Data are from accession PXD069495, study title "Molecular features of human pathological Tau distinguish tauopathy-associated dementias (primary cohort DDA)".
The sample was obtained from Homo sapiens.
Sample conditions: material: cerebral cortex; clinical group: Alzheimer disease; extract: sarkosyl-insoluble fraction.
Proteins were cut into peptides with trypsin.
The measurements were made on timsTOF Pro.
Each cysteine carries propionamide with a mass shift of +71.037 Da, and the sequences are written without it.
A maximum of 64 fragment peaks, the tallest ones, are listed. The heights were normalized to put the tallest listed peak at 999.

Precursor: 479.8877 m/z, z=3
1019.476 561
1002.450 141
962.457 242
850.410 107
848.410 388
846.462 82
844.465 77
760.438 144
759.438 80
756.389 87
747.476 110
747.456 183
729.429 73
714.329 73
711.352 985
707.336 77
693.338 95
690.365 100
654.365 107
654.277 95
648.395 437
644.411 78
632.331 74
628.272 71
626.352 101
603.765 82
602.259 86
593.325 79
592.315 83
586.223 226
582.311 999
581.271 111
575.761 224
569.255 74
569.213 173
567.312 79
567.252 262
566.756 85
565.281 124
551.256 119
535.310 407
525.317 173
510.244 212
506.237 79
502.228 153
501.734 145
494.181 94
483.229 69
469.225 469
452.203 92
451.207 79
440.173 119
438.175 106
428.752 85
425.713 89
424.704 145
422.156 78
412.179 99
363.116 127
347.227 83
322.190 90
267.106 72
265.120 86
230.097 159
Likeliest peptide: LCMGNHELYMR (almost certain)
PTMs: only the fixed ones | Theoretical neutral mass: 1436.6363 Da | Mass error: +3.5 ppm | Bonds covered: 8 of 10 | Observed mass: 1436.641 Da | Termini: one end was not made by the enzyme | Residues whose order the peaks leave open: L1-C2, M10-R11
Fragment matches:
- y3, 469.225
- y4, 582.311
- y5, 711.352
- y6, 848.410
- y6²⁺, 424.704
- y7, 962.457
- y8, 1019.476
- y8²⁺, 510.244
- y9²⁺, 575.761
- b9²⁺, 566.756
- y3-NH3, 452.203
- y4-NH3, 565.281
- y5-H2O, 693.338
- y8-NH3, 1002.450
- y8-NH3²⁺, 501.734
- y9-NH3²⁺, 567.252
- y10-NH3²⁺, 654.277
- internal CMG, 363.116
- internal GNHE, 438.175
- internal MGNH, 440.173